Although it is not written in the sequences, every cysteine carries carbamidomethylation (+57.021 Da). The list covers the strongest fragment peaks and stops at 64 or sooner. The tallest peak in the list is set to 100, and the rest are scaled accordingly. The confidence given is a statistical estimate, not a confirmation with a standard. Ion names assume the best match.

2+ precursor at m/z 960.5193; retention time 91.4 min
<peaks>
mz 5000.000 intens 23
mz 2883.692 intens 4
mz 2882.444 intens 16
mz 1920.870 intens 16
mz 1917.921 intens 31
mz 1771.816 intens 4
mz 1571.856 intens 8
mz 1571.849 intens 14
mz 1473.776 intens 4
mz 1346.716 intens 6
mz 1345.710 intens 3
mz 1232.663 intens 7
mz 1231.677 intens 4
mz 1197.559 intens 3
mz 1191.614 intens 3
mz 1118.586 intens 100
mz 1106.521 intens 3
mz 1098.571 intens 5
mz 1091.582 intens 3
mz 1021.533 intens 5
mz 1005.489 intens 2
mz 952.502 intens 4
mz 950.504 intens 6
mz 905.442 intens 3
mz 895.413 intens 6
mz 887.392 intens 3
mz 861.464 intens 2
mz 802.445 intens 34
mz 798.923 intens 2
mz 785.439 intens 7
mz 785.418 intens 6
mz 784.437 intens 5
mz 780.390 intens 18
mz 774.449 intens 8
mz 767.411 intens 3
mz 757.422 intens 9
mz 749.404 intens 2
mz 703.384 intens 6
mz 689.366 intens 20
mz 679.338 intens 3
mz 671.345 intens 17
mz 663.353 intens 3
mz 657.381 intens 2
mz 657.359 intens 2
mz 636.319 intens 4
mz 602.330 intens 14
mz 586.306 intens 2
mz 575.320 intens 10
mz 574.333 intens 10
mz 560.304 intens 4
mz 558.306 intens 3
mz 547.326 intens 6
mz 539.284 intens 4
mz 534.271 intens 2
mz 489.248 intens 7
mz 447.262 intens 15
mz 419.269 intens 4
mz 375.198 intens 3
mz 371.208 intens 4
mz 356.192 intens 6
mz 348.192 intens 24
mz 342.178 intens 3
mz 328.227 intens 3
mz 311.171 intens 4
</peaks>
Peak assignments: 679.338 -> y5 | 780.390 -> y6 | 950.504 -> y8 | 1021.533 -> y9 | 1118.586 -> y10 | 1231.677 -> y11 | 1345.710 -> y12 | 1473.776 -> y13 | 348.192 -> b3 | 447.262 -> b4 | 575.320 -> b5 | 689.366 -> b6 | 802.445 -> b7 | 671.345 -> b6-H2O | 784.437 -> b7-H2O | 785.418 -> b7-NH3 | 419.269 -> a4 | 547.326 -> a5 | 774.449 -> a7 | 342.178 -> int VQN | 356.192 -> int QNI | 489.248 -> int FVQN
Call: SIFVQNIPAGITEDLFR, probability 99%
Elemental formula: C88H138N22O26
Mass error: +4.6 ppm
Explained intensity: 54%
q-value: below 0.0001

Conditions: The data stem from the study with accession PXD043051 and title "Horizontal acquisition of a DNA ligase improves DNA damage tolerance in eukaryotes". Sample source (organism): Adineta vaga. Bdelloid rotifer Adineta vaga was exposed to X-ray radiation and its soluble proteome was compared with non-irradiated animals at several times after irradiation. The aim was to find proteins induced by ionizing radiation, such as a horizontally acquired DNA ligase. The proteins were cleaved with trypsin. MS instrument: timsTOF Pro.